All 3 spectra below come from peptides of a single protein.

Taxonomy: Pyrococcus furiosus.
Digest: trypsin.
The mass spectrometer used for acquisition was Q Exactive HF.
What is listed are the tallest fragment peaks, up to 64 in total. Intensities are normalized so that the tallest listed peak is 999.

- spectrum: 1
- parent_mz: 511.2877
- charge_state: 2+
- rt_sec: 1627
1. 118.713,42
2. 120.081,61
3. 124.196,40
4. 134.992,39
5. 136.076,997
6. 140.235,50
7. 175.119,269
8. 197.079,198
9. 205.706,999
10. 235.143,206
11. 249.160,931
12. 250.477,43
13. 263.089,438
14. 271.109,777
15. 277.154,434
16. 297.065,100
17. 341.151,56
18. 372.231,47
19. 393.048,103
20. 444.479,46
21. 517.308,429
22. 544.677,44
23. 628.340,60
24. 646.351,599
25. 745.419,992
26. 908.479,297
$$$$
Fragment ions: 175.119 y1+ +R, 517.308 y5+, 646.351 y6+ +E, 745.419 y7+ +V, 908.479 y8+ +Y, 277.154 b2+ +IY, 628.340 y6-H2O+, 249.160 a2+, 136.076 imm. Y
Leading candidate: IYVEGATLR (confidence 99%)

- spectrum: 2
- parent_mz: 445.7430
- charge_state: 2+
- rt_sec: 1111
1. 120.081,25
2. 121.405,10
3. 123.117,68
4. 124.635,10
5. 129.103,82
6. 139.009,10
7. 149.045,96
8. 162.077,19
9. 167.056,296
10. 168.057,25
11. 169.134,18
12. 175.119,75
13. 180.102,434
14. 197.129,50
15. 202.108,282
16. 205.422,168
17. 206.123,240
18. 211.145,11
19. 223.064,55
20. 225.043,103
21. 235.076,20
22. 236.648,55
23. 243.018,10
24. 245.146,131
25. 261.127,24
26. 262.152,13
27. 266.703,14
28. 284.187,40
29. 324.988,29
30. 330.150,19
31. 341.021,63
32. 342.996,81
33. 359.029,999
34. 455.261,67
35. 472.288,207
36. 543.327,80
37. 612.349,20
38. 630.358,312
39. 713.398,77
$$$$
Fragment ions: 175.119 y1+ +R, 262.152 y2+ +S, 472.288 y4+ +PL, 236.648 y4++, 543.327 y5+ +A, 630.358 y6+ +S, 261.127 b2+ +LM(ox), 455.261 y4-NH3+, 612.349 y6-H2O+, 713.398 y7-CH4SO+, 197.129 b2-CH4SO+, 330.150 b3-H2O+
Leading candidate: LM(ox)SAPLSR (confidence 99%)

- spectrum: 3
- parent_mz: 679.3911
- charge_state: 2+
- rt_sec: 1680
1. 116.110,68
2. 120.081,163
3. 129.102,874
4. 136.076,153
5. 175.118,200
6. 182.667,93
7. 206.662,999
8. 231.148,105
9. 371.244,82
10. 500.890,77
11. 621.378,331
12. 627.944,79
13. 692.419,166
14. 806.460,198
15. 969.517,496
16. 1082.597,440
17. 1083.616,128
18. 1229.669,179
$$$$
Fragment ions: 175.118 y1+ +R, 621.378 y5+, 692.419 y6+ +A, 806.460 y7+ +N, 969.517 y8+ +Y, 1082.597 y9+ +L, 1229.669 y10+ +F, 371.244 b3-H2O+, 120.081 imm. F, 136.076 imm. Y
Leading candidate: KFLYNAPLHVR (confidence 99%)

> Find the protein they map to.
Large ribosomal subunit protein uL24 (rpl24, Q8U010).

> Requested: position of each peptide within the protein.
KFLYNAPLHVR (13-23), LMSAPLSR (26-33), IYVEGATLR (76-84).

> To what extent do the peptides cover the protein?
23% of the protein: 28 of 121 residues.